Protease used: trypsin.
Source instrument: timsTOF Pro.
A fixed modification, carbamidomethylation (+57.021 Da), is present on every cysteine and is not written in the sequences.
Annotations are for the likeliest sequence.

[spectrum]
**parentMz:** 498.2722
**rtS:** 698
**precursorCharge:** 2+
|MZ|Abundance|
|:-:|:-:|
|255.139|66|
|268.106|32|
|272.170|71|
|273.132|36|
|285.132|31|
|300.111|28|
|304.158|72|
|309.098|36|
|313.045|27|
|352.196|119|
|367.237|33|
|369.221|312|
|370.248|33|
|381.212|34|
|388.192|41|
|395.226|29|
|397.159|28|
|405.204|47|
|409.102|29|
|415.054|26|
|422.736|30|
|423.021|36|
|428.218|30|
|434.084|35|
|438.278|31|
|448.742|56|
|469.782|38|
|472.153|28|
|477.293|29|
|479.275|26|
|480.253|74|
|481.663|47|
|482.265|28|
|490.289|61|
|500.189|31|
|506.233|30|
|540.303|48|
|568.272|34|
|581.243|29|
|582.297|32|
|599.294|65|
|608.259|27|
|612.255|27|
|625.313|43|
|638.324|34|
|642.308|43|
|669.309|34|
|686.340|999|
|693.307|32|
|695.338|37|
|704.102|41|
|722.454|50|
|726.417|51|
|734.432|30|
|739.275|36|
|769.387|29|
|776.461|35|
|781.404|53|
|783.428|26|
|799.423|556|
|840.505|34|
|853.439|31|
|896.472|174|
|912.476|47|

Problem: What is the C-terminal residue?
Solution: Arginine, i.e. R.

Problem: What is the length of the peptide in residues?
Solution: The peptide is 9 residues long.

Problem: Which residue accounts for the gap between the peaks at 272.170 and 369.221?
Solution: They sit 97.051 apart, and that matches proline (P) (residue mass 97.053).

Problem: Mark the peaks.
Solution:
y2-NH3: 255.139
y2: 272.170
y3-NH3: 352.196
y3: 369.221
y8++: 448.742
y4-H2O: 480.253
internal-PLSTEP: 625.313
y6-NH3: 669.309
y6: 686.340
y7: 799.423
y8: 896.472

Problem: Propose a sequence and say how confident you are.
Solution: VPLSTEPPR (near certain)

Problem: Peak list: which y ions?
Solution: y2, y3, y6, y7 and y8.